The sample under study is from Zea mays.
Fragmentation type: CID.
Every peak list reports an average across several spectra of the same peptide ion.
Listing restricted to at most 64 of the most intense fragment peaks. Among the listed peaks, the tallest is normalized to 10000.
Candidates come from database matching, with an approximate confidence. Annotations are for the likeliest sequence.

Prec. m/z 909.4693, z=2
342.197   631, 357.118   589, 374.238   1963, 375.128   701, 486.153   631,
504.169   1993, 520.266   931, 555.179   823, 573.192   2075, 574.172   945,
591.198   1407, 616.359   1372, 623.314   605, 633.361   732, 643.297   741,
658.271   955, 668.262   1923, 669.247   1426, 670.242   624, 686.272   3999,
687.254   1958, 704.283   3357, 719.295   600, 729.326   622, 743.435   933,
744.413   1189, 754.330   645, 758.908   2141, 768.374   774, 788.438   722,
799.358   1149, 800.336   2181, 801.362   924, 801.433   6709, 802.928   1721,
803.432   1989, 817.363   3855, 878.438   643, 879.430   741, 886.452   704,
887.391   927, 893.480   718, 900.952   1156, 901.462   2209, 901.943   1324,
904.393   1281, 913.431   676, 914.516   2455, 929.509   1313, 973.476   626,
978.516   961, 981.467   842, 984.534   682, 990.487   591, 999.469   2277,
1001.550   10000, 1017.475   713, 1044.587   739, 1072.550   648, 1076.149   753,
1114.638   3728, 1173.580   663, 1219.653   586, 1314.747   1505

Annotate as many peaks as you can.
{"y9+": 1001.550, "y7+": 801.433, "b6-H2O+": 686.272, "b7+": 817.363, "y10+": 1114.638, "b6+": 704.283, "y8+": 914.516, "b9-H2O+": 999.469, "p-NH3++ iso1": 901.462, "b7-NH3+": 800.336, "b5-H2O+": 573.192, "b4+": 504.169, "y3+": 374.238, "b6-NH3+": 687.254, "y12+": 1314.747, "b5+": 591.198, "y5+": 616.359, "b8+": 904.393, "y6+": 744.413, "p-NH3++": 900.952, "b7-H2O+": 799.358, "b5-NH3+": 574.172, "b9+": 1017.475, "b3+": 375.128, "y9-NH3+": 984.534, "b4-H2O+": 486.153, "b3-H2O+": 357.118}

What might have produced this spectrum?
ENMESLISIGQELLNK
Est. probability: 0.99
Could also be: none in contention